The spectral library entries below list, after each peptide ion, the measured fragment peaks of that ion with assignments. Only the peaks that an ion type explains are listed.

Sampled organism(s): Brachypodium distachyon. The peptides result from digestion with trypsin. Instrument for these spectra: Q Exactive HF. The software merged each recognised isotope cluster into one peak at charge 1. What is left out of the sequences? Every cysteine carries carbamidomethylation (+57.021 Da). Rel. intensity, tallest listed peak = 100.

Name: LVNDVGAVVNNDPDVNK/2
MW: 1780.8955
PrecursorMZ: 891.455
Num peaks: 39
129.103 19 y(1)-H2O
130.086 4 y(1)-NH3
147.112 6 y(1)
185.165 42 a(2)
213.087 4 internal DP
213.160 36 b(2)
214.119 4 internal VN
228.135 4 internal VGA
230.077 22 internal ND
261.155 22 y(2)
312.156 3 internal PDV
327.204 13 b(3)
329.145 37 internal VND
343.159 5 internal DVGA
360.224 10 y(3)
424.218 3 b(4)-H2O
425.199 13 b(4)-NH3
427.181 3 internal DPDV
428.213 5 internal VNDV
442.230 56 b(4)
449.214 5 y(8)-H2O 2+
513.300 10 a(5)
541.298 4 b(5)
555.282 5 y(5)-NH3
572.304 100 y(5)
652.328 7 b(7)-NH3
669.346 8 b(7)
687.326 6 y(6)
801.365 7 y(7)
898.382 4 y(8)-NH3
915.414 33 y(8)
1014.487 48 y(9)
1113.552 25 y(10)
1184.579 8 y(11)
1224.579 4 y(12)-NH3
1241.612 83 y(12)
1340.662 11 y(13)
1455.685 5 y(14)
1569.742 4 y(15)
ID confidence: confident

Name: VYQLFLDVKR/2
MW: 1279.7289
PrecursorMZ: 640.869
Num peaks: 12
120.081 25 immonium F
136.076 100 immonium Y
175.119 78 y(1)
235.144 100 a(2)
263.139 36 b(2)
292.129 41 internal YQ
391.198 41 b(3)
402.280 10 y(3)
517.310 22 y(4)
777.461 87 y(6)
890.545 98 y(7)
1018.600 56 y(8)
ID confidence: confident

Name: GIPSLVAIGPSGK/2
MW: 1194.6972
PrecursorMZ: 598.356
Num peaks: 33
129.102 26 y(1)-H2O
130.086 5 y(1)-NH3
143.118 62 a(2)
147.113 13 y(1)
157.097 31 internal PS-CO
167.081 20 internal PS-H2O
171.112 13 b(2)
173.128 13 internal SL-CO
183.148 4 internal IP-CO
185.092 53 internal PS
185.165 54 internal LV-CO
201.124 7 internal SL
204.134 9 y(2)
211.144 4 internal IP
213.160 18 internal LV
280.167 49 internal IPS-H2O
298.176 52 internal IPS
300.192 6 internal SLV
355.198 5 b(4)
388.219 29 y(4)
397.244 21 internal PSLV
427.230 6 y(5)-H2O
440.287 8 a(5)
445.241 87 y(5)
450.270 6 b(5)-H2O
468.282 24 b(5)
558.325 46 y(6)
581.362 14 internal PSLVAI
629.361 100 y(7)
728.431 69 y(8)
841.515 44 y(9)
928.545 58 y(10)
1025.600 84 y(11)
ID confidence: confident